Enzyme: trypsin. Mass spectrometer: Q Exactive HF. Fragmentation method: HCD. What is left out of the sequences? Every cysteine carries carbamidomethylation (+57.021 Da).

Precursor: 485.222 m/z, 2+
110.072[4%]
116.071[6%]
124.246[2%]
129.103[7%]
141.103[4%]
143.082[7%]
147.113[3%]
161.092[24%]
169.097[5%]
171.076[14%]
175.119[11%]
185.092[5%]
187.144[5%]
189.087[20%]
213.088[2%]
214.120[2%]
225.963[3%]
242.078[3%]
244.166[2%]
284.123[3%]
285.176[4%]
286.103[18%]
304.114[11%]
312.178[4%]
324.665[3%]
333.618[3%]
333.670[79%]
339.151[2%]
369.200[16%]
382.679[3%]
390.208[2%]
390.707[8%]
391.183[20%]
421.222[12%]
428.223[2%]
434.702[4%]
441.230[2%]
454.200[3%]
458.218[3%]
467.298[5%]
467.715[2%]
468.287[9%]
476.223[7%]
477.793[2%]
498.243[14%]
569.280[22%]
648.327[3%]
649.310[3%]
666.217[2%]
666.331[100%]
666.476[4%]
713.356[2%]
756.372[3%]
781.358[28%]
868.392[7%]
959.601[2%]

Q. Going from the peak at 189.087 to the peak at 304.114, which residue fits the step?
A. Gap 115.027: aspartate (D), residue mass 115.027.

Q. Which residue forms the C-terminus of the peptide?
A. Arginine [R].

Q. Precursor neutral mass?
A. Multiplying (m/z − 1.00728) by 2 gives a neutral mass of 968.429 Da.

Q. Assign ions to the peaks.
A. 110.072 (immonium H), 141.103 (int PA-CO), 161.092 (a2), 169.097 (int PA), 171.076 (b2-H2O), 175.119 (y1), 185.092 (int DP-CO), 189.087 (b2), 213.088 (int DP), 284.123 (int DPA), 286.103 (b3-H2O), 304.114 (b3), 312.178 (y2), 324.665 (y6-H2O(2+)), 333.670 (y6(2+)), 369.200 (y3), 391.183 (y7(2+)), 434.702 (y8(2+)), 476.223 (p-H2O(2+)), 498.243 (y4), 569.280 (y5), 648.327 (y6-H2O), 649.310 (y6-NH3), 666.331 (y6), 781.358 (y7), 868.392 (y8)

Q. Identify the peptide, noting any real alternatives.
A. TSDPAEGHR, 99%

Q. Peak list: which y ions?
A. y1, y2, y3, y4, y5, y6, y7 and y8.

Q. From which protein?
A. trypsin (cfi, A0A8D3D432), residues 359 to 367 (other genes whose proteins hold it: 1).

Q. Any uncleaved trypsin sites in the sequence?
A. Missed sites: 0.